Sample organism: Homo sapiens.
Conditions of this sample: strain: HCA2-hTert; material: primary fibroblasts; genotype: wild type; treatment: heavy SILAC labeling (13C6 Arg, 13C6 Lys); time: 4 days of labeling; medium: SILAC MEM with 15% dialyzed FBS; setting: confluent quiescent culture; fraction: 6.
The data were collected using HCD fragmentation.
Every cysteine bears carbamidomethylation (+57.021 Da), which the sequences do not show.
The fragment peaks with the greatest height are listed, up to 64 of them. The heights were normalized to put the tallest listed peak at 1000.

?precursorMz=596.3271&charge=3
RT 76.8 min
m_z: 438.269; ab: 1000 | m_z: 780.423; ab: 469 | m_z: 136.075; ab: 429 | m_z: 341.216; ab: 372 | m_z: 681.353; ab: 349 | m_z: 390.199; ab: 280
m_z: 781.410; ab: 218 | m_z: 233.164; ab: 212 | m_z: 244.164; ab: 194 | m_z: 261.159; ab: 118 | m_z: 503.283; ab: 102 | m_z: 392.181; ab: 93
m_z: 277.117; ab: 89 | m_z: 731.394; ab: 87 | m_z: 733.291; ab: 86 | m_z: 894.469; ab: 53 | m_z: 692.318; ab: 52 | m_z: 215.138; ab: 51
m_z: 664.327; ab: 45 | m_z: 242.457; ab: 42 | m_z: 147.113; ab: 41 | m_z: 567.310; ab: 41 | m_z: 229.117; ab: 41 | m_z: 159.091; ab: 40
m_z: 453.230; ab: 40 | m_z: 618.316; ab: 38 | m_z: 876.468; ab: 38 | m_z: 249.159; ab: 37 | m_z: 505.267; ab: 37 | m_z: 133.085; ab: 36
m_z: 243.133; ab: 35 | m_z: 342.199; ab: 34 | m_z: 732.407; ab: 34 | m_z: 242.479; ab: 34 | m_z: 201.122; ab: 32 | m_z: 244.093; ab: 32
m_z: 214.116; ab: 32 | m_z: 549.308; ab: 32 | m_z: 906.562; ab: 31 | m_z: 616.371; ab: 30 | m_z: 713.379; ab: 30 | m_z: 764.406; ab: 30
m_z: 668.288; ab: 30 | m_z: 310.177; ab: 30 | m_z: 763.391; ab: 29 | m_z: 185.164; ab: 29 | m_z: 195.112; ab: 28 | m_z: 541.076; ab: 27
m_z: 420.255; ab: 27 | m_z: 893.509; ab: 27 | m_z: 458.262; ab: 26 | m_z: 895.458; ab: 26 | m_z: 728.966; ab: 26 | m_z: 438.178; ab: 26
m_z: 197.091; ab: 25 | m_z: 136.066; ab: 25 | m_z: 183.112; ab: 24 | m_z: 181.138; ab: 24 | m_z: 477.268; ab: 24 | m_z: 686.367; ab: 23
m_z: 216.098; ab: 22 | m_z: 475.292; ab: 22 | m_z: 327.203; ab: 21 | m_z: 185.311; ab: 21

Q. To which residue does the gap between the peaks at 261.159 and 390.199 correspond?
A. The match is glutamate (E): gap 129.040, residue mass 129.043.

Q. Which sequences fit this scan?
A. IFELLDYIVNEPPPK
Confidence in the match: confident, 99%

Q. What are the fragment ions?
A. y1 +K 147.113; y2 +P 244.164; y3 +P 341.216; y4 +P 438.269; y5 +E 567.310; y6 +N 681.353; y7 +V 780.423; y8 +I 893.509; b2 +IF 261.159; b3 +E 390.199; b4 +L 503.283; b5 +L 616.371; b6 +D 731.394; b7 +Y 894.469; y5-H2O 549.308; y6-NH3 664.327; y7-NH3 763.391; y8-NH3 876.468; b6-H2O 713.379; a2 233.164; a4 475.292; internal PP 195.112; internal LD-CO 201.122; internal VN 214.116; internal EL-CO 215.138; internal NE-CO 216.098; internal LD 229.117; internal EL 243.133; internal NE 244.093; internal FE 277.117; internal IVN 327.203; internal LLD 342.199; internal LDY 392.181; internal LLDY 505.267; imm. Y 136.075

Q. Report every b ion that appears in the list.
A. b2, b3, b4, b5, b6 and b7.

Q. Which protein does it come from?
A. Dual specificity mitogen-activated protein kinase kinase 1 (MAP2K1, Q02750), residues 310 to 324 (not unique: other genes encoding it, 1).

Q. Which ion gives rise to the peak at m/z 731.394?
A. Peak at m/z 731.394, assigned b6: the first 6 residues (IFELLD), charge 1+.

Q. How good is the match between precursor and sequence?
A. The calculated m/z is 596.3257, so the error is +2.3 ppm.